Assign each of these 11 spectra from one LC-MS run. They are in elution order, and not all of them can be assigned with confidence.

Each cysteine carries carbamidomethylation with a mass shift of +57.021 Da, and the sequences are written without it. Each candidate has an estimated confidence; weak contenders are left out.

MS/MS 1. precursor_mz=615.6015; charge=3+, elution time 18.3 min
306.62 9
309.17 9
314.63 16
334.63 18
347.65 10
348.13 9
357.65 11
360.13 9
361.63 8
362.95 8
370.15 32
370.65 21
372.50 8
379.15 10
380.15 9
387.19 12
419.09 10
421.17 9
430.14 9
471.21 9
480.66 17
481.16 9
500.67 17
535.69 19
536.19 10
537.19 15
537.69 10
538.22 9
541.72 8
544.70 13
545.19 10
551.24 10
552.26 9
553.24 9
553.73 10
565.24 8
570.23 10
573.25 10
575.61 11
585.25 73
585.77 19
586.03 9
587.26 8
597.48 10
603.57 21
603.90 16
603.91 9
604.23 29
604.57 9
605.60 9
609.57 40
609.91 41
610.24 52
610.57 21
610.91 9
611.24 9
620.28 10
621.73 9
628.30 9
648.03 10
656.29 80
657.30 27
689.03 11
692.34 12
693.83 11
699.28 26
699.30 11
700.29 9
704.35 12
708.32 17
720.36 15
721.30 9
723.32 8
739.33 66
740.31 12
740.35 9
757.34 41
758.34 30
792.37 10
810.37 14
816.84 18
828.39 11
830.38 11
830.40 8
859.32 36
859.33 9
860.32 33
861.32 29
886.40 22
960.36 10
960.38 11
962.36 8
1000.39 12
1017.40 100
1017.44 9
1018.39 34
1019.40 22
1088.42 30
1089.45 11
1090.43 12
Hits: {"GHYLNATAGTCEEMYK": "high"}
Fragment matches: y8 1017.40; b6 656.29; b5 585.25; b7-18 739.33; b7 757.34; precursor-18^3+ 609.91; y6 859.32; y9 1088.42; b6 iso1 657.30; y5 699.28; y9^2+ 544.70; y9 iso1 1089.45; y7 960.38; b8 828.39; y4 570.23; b4 471.21

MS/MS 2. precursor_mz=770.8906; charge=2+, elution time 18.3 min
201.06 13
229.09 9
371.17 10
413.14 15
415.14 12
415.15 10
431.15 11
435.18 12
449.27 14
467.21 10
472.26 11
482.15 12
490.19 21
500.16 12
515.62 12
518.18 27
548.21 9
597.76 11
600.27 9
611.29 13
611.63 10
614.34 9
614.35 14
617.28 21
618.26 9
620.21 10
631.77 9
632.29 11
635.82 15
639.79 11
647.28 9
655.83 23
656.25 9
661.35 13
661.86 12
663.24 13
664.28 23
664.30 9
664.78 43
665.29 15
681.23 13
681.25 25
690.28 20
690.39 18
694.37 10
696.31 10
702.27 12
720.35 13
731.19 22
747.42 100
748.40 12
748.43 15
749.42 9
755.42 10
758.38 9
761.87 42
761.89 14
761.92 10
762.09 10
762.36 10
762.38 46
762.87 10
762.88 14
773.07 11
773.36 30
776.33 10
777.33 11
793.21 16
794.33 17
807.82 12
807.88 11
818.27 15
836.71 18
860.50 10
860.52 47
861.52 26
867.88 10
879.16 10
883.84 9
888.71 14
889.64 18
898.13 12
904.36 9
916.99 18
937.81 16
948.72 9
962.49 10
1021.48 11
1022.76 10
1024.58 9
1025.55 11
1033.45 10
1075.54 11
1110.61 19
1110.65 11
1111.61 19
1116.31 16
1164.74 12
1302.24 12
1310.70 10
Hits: {"ETAESYLGK[+114.0429]TVTK": "medium", "ETAESYLGKTVTK[+114.0429]": "very low"}
Fragment matches under the best match: y6 747.42; y7 860.52; precursor-18^2+ 761.87; b5 518.18; y7 iso1 861.52; b6 681.25; y11^2+ 655.83; a5 490.19; y5 690.28; y9 1110.61; b7 794.33; b4-18 413.14; b6-18 663.24; y6 iso1 748.40; b5-18 500.16; b4 431.15; y11 1310.70; b7-18 776.33

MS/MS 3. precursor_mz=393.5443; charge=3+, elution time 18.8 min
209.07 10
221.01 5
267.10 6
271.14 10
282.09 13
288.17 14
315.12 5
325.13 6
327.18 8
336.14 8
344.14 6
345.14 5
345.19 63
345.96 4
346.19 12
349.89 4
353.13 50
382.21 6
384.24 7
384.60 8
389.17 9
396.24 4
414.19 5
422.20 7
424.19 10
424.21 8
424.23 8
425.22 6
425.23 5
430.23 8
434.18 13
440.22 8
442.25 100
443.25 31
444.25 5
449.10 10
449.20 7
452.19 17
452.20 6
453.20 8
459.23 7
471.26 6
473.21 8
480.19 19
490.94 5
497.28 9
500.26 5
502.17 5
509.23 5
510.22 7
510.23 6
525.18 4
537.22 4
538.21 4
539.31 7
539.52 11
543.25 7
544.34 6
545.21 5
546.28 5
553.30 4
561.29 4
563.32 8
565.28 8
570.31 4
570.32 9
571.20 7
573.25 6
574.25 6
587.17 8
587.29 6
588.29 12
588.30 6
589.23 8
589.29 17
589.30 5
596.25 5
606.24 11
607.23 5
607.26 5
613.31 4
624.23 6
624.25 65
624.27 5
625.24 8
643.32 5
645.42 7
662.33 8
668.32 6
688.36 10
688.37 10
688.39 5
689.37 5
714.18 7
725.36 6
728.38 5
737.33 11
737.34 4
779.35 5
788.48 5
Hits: {"SGHAVGDLPGIR": "high"}
Fragment matches: y4 442.25; b7 624.25; y3 345.19; b4 353.13; y4 iso1 443.25; b5 452.19; y2 288.17; b3 282.09; b5-18 434.18; b8 737.33; b7-18 606.24; y4-18 or a5 424.19; y9^2+ 449.10; y2-17 271.14; y6^2+ or b4-17 336.14; b6 509.23; b7-18 iso1 607.23

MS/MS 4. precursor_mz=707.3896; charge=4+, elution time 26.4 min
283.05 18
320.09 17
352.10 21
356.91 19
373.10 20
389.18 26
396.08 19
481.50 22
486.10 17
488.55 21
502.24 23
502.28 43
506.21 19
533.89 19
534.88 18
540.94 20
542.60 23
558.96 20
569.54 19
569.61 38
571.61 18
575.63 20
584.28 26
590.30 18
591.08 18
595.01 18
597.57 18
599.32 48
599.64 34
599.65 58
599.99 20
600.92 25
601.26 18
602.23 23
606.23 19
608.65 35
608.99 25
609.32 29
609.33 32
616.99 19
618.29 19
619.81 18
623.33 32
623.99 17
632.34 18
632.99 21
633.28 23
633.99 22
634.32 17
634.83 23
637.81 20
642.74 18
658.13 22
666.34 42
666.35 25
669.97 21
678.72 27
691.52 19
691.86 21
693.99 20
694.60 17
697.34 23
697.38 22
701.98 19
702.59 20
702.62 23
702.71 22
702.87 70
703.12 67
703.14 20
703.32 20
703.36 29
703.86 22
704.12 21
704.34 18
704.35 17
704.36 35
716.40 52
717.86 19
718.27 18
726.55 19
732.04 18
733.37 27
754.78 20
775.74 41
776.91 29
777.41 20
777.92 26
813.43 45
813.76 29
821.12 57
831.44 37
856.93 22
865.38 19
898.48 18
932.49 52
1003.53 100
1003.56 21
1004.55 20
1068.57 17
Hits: {"GQRELIIGDRQTGKTAVATDTILNQK": "high"}
Fragment matches: y9 1003.53; precursor-18^4+ 702.87; y6 716.40; y8 932.49; b23^3+ or y7-18 813.43; y4 502.28; b19^3+ 666.34; b22^3+ 775.74; y7 831.44; b17^3+ 608.65; y3 389.18; b5 584.28; b6 697.34; b11^2+ 633.99; y13^2+ 701.98

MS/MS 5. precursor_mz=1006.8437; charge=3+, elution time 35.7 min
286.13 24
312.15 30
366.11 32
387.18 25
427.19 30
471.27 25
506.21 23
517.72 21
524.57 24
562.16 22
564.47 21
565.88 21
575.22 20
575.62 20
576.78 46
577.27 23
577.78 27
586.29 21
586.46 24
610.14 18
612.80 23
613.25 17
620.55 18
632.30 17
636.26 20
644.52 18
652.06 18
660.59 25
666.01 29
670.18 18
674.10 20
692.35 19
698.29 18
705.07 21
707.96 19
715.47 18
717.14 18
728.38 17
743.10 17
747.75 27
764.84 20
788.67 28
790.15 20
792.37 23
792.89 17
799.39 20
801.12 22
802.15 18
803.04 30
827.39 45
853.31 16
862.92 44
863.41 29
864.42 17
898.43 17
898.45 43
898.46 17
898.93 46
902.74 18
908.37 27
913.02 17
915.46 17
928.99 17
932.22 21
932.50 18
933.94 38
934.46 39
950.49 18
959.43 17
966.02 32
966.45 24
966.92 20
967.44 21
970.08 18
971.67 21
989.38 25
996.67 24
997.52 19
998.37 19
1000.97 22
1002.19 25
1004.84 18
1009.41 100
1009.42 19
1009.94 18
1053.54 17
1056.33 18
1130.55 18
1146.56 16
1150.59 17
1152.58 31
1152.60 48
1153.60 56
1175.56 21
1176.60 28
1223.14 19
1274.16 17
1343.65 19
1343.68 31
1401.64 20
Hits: {"NLGSM[+15.9949]LSVSAGAAPAPAAAAAAPAAGGAAAPAAEAK": "fairly high"}
Fragment matches: y14 1152.60; b21^2+ 898.93; y14^2+ 576.78; b19^2+ 827.39; b20^2+ 862.92; b22^2+ 934.46; b15 1343.68; y5-18 471.27; y12-18 966.45; y6 586.46; precursor-18^3+ 1000.97; b13 1175.56; y9 799.39; y20^2+ 790.15; b6 632.30; y8 728.38; b25^2+ 1053.54; b10-17 959.43; y29^2+ 1150.59

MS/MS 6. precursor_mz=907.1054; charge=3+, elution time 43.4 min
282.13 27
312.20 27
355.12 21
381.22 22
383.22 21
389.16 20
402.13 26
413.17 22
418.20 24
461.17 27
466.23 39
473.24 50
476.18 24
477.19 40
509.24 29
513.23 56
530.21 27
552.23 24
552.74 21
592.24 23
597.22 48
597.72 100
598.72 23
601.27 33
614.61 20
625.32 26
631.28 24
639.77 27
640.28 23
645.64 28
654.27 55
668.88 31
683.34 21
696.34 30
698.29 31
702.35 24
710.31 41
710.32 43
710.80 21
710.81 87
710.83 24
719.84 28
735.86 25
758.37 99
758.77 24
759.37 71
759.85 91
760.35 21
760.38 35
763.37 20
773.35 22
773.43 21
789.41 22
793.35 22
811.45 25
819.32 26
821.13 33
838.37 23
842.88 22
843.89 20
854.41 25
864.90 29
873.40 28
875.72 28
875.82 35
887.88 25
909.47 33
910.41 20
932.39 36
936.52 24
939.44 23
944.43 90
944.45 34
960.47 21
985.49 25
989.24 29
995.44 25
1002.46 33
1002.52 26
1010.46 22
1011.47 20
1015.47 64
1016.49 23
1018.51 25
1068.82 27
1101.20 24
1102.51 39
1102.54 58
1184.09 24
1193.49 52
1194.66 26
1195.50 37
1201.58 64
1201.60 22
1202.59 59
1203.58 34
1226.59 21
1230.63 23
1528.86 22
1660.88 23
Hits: {"NM[+15.9949]ITGAAQM[+15.9949]DGAILVVSAADGPMPQTK": "fairly high"}
Fragment matches: y7 758.37; b15^2+ 759.85; y9 944.43; b14^2+ 710.81; y12 1201.58; y10 1015.47; y11 1102.54; b13^2+ 654.27; b12 1193.49; y4 473.24; b9-18 932.39; y12^2+ 601.27; y8 873.40; b12 iso1 1194.66; b4 476.18; y10 iso1 1016.49; b21^2+ 1010.46; y6-18 683.34

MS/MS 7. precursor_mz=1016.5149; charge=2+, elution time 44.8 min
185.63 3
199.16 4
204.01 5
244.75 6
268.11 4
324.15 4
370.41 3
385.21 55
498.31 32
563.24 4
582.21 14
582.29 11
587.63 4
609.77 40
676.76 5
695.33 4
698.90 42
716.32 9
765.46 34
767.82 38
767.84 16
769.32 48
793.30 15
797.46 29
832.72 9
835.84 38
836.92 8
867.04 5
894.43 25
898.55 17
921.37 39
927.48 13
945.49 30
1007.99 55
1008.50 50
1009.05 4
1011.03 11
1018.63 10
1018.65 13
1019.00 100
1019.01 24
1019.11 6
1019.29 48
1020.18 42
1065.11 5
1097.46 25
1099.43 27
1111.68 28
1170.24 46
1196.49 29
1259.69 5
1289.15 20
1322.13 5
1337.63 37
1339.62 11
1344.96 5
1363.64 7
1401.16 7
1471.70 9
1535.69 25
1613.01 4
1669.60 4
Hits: {"ISLALPVAAVM[+15.9949]NCADNTGAK": "fairly high"}
Fragment matches: b4 385.21; precursor-17^2+ 1008.50; y15^2+ 767.82; b8 765.46; b5 498.31; y11 1196.49; y10 1097.46; b13-17 1339.62

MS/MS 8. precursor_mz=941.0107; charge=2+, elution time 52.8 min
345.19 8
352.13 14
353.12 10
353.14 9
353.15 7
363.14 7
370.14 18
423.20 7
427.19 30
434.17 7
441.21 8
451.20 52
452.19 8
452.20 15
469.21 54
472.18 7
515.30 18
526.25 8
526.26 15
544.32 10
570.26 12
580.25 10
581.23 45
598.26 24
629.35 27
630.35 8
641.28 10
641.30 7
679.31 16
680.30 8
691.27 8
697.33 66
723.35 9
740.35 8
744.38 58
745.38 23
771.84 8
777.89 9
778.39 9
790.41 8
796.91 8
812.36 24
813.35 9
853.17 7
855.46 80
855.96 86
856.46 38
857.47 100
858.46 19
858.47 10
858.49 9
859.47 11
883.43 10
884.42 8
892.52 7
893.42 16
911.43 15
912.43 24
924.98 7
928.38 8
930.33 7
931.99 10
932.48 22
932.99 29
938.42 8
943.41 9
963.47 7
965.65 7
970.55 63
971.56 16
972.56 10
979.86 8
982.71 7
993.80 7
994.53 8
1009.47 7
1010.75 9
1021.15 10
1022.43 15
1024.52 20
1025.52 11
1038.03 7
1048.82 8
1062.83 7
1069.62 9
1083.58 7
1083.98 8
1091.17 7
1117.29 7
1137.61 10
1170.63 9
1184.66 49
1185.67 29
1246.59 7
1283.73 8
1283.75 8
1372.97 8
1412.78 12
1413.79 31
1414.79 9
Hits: {"GNPTVEVDVILDNGLLGR": "high"}
Fragment matches: y8 857.47; y16^2+ 855.96; b7 697.33; y9 970.55; y7 744.38; b5 469.21; b5-18 451.20; y11 1184.66; b6-17 581.23; y11 iso1 1185.67; y6 629.35; y17^2+ 912.43; b6 598.26; b8 812.36; y7 iso1 745.38; b10 1024.52; y8 iso1 858.46; b4 370.14; y5 515.30; b9-18 893.42; b7-18 679.31; y9 iso1 971.56; b9 911.43; b4-18 352.13; a6 570.26; y13 1412.78; b10 iso1 1025.52; b11 1137.61; b6-18 580.25; a9 883.43; precursor-18^2+ 931.99; b8 iso1 813.35; y10 1069.62; y3 345.19; y12 1283.73; a5 or y4-17 441.21; y6 iso1 630.35

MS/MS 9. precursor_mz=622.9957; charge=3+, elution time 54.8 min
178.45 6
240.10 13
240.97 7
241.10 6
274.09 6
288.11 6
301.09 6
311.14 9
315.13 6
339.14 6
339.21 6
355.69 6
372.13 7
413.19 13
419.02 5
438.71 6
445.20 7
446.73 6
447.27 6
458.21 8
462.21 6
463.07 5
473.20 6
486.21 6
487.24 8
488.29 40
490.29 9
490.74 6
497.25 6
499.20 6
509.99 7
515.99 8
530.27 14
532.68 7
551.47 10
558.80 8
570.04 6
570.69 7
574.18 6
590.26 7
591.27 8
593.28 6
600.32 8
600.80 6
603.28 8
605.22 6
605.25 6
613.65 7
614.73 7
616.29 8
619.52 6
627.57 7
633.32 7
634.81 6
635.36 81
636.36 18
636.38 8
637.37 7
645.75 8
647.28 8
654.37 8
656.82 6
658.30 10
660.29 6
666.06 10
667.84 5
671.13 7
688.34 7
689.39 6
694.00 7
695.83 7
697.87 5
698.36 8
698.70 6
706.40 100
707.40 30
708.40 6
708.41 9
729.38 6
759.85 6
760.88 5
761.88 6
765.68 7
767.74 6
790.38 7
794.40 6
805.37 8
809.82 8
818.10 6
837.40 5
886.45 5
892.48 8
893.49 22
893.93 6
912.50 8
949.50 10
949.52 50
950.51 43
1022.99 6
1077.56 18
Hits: {"GTVAFGSGLQGWAFTLVR": "high"}
Fragment matches: y6 706.40; y5 635.36; y8 949.52; y4 488.29; y6 iso1 707.40; y5 iso1 636.36; y9 1077.56; y9-18^2+ 530.27; b3-18 240.10; b4-18 311.14; y7 892.48; b7-17 603.28; y15^2+ 805.37; b5-18 458.21; b9 790.38; y2 274.09; y12^2+ 667.84

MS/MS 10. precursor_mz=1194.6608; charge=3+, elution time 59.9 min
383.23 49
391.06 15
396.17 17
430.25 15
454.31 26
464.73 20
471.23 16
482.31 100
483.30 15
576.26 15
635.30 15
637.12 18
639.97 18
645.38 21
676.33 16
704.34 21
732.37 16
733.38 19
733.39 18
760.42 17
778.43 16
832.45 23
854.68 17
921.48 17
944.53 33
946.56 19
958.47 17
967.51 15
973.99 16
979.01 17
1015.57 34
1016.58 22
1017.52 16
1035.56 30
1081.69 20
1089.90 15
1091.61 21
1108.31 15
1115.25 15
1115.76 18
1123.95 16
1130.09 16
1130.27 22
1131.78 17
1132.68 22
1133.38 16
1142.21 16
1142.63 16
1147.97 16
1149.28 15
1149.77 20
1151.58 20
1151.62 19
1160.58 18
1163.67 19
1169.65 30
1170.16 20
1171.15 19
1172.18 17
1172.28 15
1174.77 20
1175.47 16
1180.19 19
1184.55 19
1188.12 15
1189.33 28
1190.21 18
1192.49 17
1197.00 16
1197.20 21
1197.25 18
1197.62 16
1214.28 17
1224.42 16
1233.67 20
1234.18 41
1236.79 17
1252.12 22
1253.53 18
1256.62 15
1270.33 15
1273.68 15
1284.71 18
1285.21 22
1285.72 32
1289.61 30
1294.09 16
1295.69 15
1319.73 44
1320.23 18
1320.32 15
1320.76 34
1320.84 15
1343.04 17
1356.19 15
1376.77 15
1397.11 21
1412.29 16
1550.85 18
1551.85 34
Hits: {"VLVAVYDALATQGVLLEGTLLKPNMVTPGVDSGIK": "fairly high"}
Fragment matches: b5 482.31; b4 383.23; y26^2+ 1319.73; y24^2+ 1234.18; b10 1015.57; b9 944.53; y20^2+ 1035.56; y23^2+ 1169.65; a5 454.31; b10 iso1 1016.58; y21^2+ 1091.61; b6 645.38; y30^2+ 1550.85; b7 760.42; y19^2+ 979.01; a7 732.37; b5 iso1 483.30; a13 1273.68

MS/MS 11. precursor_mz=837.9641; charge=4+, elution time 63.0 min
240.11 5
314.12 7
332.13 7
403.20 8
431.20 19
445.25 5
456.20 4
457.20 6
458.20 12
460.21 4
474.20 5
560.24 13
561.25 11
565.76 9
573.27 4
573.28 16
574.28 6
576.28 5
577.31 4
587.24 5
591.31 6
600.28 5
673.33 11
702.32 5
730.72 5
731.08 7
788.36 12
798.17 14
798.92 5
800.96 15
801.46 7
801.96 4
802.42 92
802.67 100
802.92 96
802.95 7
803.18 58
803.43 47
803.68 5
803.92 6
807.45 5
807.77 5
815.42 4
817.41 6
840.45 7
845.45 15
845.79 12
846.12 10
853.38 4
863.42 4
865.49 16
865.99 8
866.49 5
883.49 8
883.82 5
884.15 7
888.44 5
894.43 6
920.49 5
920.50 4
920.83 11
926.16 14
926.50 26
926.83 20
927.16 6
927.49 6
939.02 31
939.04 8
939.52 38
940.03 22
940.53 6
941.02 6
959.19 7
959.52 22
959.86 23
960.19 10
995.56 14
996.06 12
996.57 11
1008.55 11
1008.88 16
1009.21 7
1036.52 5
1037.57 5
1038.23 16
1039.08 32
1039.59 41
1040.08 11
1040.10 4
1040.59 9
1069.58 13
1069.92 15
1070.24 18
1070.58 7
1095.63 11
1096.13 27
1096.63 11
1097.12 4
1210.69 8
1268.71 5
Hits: {"AAPSFVELDTQLSIFETGIKVVDLLAPYRR": "fairly high"}
Fragment matches: y18^2+ 1039.59; y16^2+ 939.52; y19^2+ 1096.13; y24^3+ 926.50; y25^3+ 959.52; b6 573.28; y15^2+ 865.49; y28^3+ 1069.92; y14^2+ 800.96; y17^2+ 995.56; y22^3+ 845.79; y26^3+ 1008.55; y4 591.31; b7 702.32; b5 474.20; y7 888.44; b3 240.11; b8 815.42; b5-18 456.20

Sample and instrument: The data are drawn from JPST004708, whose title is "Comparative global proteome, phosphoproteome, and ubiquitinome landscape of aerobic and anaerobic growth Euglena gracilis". Species of origin: Euglena gracilis. Recorded for this sample: strain: NIES-48; material: cells; treatment: anaerobic (sealed, dark, no shaking, 2 days); medium: nitrogen-free modified Cramer-Myers medium pH 3.5; extract: K-epsilon-GG ubiquitin remnant peptide enrichment; method: timsTOF HT, 60 min gradient, DDA. Proteins were subjected to digestion with trypsin. MS2 resolution: low (0.5 m/z tolerance).